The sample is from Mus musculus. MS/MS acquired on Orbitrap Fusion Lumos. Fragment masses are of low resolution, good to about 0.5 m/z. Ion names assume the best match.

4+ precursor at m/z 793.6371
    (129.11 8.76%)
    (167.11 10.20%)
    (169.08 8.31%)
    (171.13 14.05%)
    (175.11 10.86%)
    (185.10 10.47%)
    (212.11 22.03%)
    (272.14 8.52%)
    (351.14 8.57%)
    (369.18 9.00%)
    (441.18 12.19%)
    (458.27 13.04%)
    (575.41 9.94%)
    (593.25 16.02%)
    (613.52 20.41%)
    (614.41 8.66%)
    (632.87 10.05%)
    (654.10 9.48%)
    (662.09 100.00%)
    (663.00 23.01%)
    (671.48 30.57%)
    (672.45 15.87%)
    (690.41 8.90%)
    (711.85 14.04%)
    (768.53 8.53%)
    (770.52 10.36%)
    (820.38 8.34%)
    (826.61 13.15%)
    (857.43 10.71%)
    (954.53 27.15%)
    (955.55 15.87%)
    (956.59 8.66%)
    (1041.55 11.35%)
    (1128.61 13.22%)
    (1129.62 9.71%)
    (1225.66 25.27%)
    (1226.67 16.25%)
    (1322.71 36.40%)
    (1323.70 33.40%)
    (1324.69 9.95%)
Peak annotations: nothing assigned
Possible sequences: no peptide assigned
Measured neutral mass: 3170.519 Da